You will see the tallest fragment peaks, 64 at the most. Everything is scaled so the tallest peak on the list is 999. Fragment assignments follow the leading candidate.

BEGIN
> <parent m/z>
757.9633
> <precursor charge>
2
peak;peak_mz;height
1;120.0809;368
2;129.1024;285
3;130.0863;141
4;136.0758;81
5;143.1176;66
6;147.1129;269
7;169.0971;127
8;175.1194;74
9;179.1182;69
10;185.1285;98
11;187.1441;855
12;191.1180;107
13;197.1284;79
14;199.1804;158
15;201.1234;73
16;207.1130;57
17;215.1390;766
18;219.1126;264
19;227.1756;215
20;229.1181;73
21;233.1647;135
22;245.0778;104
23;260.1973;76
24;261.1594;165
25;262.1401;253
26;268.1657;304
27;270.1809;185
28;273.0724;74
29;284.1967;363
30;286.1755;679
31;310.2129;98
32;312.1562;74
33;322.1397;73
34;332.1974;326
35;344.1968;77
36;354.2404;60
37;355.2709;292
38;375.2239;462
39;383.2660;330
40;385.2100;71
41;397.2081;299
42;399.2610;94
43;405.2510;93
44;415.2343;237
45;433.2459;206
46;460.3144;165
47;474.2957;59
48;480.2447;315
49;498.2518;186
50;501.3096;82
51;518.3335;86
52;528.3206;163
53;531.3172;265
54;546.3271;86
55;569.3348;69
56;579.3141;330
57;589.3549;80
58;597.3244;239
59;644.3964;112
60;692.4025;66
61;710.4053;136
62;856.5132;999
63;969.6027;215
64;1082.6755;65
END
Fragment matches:
147.1129 → y1 +K
260.1973 → y2 +I
460.3144 → y4 +TV
589.3549 → y5 +E
856.5132 → y8 +PAV
969.6027 → y9 +I
1082.6755 → y10 +L
215.1390 → b2 +TL
286.1755 → b3 +A
433.2459 → b4 +F
546.3271 → b5 +L
129.1024 → y1-H2O
130.0863 → y1-NH3
197.1284 → b2-H2O
268.1657 → b3-H2O
415.2343 → b4-H2O
528.3206 → b5-H2O
187.1441 → a2
405.2510 → a4
518.3335 → a5
169.0971 → internal PA
185.1285 → internal LA
191.1180 → internal AF-CO
199.1804 → internal LI-CO
201.1234 → internal TV
219.1126 → internal AF
227.1756 → internal LI
229.1181 → internal VE
233.1647 → internal FL-CO
261.1594 → internal FL
332.1974 → internal LAF
397.2081 → internal PAVE
597.3244 → internal PAVETV
120.0809 → imm F
ID: TLAFLIPAVETVIK
Match confidence: secure
Molecular formula: C73H123N15O19 | Error: +0.1 ppm | Bond coverage: 9 of 13 | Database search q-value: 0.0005 | Observed mass: 1513.912 Da | Order taken from the database: T1-L2, P7-V9, T11-V12

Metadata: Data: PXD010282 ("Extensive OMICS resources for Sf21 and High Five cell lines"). Organisms in this study: Spodoptera frugiperda and Trichoplusia ni. Sample details: strain: Sf21; material: cells; extract: tryptic peptides, high pH reversed-phase prefractionated; method: MaxQuant Andromeda peak list, HCD FTMS. Peptides were produced with trypsin as the protease. Peaks come from MaxQuant's processed lists, in which most multiply charged fragments are given as 1+.